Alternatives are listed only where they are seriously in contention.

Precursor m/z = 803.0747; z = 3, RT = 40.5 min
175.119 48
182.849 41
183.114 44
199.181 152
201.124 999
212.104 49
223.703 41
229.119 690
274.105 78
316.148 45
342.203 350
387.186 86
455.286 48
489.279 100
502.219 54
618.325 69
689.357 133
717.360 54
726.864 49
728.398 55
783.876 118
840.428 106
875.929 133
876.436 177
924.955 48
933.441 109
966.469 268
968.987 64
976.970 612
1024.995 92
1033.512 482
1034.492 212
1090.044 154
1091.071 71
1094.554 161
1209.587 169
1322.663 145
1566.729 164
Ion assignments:
m/z 175.119: y1 +R
m/z 489.279: y4 +TVN
m/z 618.325: y5 +E
m/z 689.357: y6 +A
m/z 966.469: y8 +YN
m/z 1094.554: y9 +K
m/z 1209.587: y10 +D
m/z 1322.663: y11 +L
m/z 1566.729: y13 +DE
m/z 783.876: y13^2
m/z 840.428: y14^2 +L
m/z 875.929: y15^2 +A
m/z 933.441: y16^2 +D
m/z 976.970: y17^2 +S
m/z 1033.512: y18^2 +L
m/z 1090.044: y19^2 +I
m/z 229.119: b2 +DI
m/z 342.203: b3 +I
m/z 455.286: b4 +L
m/z 717.360: y12-18^2
m/z 1024.995: y18-17^2
m/z 201.124: a2
m/z 274.105: internal SDA
m/z 316.148: internal LSD
m/z 387.186: internal LSDA
m/z 876.436: y15^2 isotope
Hits:
1. DIILSDALDELDKYNAETVNR, 0.99
Mods: none
Monoisotopic mass: 2406.1914 Da
Mass error: +4.5 ppm
Explained intensity: 86%
Bond coverage: 15 of 20
Observed mass: 2406.202 Da

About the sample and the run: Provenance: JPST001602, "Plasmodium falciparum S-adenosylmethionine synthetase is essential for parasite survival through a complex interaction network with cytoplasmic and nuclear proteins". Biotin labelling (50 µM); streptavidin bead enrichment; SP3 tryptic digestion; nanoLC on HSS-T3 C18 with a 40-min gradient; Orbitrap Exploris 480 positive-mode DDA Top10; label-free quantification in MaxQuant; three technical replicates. Sample details: organism: Plasmodium falciparum; strain: NF54; extract: streptavidin pull-down of biotinylated proteins; method: nanoLC-MS/MS Orbitrap Exploris 480 DDA positive mode. The enzyme used for digestion was trypsin. Fragment ions were generated by HCD.